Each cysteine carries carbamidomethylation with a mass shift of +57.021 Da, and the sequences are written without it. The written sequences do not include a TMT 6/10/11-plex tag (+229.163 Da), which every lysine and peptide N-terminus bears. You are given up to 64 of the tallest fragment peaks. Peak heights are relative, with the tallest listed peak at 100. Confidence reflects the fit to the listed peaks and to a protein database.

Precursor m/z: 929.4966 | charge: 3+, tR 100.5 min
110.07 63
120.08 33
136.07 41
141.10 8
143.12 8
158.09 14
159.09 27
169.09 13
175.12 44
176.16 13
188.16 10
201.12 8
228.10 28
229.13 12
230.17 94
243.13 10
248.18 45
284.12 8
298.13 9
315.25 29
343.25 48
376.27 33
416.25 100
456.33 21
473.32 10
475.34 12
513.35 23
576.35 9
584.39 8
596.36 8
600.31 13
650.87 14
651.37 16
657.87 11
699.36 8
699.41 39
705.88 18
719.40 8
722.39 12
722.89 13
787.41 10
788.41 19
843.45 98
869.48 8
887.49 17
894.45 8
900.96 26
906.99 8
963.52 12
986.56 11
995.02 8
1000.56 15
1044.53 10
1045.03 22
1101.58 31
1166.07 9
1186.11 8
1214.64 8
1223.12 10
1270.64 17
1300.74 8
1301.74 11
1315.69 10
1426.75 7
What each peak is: 158.09 y1-17; 175.12 y1; 201.12 LS internal; 229.13 y2-17; 230.17 intact tag; 243.13 LE internal; 315.25 a1; 343.25 b1; 416.25 y4; 456.33 b2; 513.35 b3; 584.39 b4; 657.87 y13^2; 699.41 b5; 722.39 y14^2; 722.89 y14^2 iso1; 788.41 y8; 843.45 y16^2; 869.48 b7-18; 887.49 b7; 900.96 y17^2; 986.56 b8; 1000.56 y10; 1044.53 y20^2; 1045.03 y20^2 iso1; 1101.58 b9; 1166.07 y23^2; 1186.11 b21^2; 1426.75 y14-17
Leading candidate: ILGADTSVDLEETGRVLSIGDGIAR
Confidence: confident, 99%
Modifications: only the fixed ones; Calculated monoisotopic mass: 2785.5024 Da; Precursor mass error: -12.4 ppm; Share of listed intensity explained: 58%; Order not fixed by the main ion series: T6-S7, L10-E11, T13-R15, V16-L17, S18-D21, G22-A24

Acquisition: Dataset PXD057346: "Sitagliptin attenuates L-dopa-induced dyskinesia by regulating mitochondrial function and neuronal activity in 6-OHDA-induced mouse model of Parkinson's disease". Biological source: Mus musculus. Recorded for this sample: run type: fraction series; material: striatum; mixed conditions: vehicle + L-dopa and sitagliptin + L-dopa; fraction: fraction 07. Digested with trypsin. The fragmentation method was HCD, and the measurements were made on Orbitrap Exploris 240.